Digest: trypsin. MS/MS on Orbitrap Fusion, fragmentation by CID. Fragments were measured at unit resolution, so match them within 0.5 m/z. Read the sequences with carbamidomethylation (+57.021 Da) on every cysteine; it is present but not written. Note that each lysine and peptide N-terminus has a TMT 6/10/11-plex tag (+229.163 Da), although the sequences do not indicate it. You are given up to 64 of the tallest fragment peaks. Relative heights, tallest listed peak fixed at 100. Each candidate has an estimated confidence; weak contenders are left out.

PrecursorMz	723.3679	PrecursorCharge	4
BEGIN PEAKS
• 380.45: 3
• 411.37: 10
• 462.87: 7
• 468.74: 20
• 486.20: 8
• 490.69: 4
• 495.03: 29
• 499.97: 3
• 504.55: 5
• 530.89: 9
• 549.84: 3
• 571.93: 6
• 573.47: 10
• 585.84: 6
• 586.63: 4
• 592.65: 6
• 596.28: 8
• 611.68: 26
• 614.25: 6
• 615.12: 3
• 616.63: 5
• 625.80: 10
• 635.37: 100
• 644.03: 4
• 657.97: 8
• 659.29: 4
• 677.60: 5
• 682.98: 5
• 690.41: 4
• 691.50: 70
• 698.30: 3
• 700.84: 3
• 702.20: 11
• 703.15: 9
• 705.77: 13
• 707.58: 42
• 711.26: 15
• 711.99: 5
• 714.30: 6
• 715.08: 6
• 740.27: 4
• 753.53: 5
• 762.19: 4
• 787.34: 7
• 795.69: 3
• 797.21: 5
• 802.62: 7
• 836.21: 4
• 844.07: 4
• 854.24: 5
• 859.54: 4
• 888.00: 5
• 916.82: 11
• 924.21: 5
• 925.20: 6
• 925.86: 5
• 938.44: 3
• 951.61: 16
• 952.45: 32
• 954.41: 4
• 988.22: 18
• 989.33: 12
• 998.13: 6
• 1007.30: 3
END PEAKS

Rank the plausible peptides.
GKDKDGDGEGAGGAPEEM[+15.9949]PVDR (98%)

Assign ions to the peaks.
635.37 is b14^3+, 952.45 is b14^2+, 495.03 is y8^2+, 611.68 is b13^3+, 988.22 is y8, 989.33 is y8 isotope, 916.82 is b13^2+, 573.47 is b11^3+, 486.20 is y4